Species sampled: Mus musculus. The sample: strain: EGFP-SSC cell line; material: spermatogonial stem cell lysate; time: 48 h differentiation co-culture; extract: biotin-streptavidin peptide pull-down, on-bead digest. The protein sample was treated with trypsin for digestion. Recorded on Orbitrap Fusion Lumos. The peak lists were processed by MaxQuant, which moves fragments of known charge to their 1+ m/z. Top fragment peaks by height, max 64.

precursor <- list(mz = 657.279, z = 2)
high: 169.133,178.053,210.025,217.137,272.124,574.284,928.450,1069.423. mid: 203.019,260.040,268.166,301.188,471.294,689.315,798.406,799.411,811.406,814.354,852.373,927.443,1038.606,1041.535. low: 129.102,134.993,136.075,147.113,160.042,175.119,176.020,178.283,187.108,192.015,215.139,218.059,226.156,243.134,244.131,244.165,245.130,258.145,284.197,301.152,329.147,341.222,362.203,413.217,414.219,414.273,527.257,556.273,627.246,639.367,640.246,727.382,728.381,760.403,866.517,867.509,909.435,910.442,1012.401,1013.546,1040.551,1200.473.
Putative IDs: {"LMGC(+57.02)YDPDSQK": "99%"}
Elemental formula: C54H84N14O20S2 | Explained intensity: 29% | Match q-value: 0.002 | From protein: DNA ligase 3 (Lig3, P97386) | Peptide ends: one end was not made by the enzyme | Stretches of unproven order: P7-D8, S9-Q10
Annotation:
  129.102 y1-H2O
  136.075 immonium Y
  147.113 y1
  217.137 a2
  245.130 b2
  258.145 y2-NH3
  362.203 y3
  556.273 y5-H2O
  574.284 y5
  689.315 y6
  852.373 y7
  1012.401 y8
  1069.423 y9
  1200.473 y10